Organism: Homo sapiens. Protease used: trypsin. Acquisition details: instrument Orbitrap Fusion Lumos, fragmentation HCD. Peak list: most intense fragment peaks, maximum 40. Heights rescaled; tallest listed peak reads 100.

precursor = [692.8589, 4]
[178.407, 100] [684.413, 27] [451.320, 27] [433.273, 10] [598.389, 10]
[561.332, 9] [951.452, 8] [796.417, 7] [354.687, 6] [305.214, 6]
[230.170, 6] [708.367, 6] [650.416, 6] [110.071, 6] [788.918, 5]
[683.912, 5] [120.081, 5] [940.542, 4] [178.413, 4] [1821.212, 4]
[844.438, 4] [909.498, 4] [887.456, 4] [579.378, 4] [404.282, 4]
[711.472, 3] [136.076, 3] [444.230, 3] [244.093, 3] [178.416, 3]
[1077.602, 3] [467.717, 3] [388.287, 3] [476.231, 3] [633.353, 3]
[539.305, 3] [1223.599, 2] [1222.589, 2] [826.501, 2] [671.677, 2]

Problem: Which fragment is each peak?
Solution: 451.32 y1; 598.39 y2; 711.47 y3; 826.50 y4; 940.54 y5; 1077.60 y6; 539.31 y6++; 788.92 y11++; 909.50 y13++; 433.27 b1; 561.33 b2; 708.37 b3; 951.45 b5; 844.44 y12-NH3++; 887.46 b5-CH4SO; 110.07 imm(H); 120.08 imm(F); 305.21 cleaved tag

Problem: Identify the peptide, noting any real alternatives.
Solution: (tmtpro)-QQM(ox)QDIQAEIDAHNDIFK(tmtpro)
ID confidence: very high, 99%

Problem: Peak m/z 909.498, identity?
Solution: For m/z 909.498, the assignment is y13++: the last 13 residues (IQAEIDAHNDIFK), charge 2+.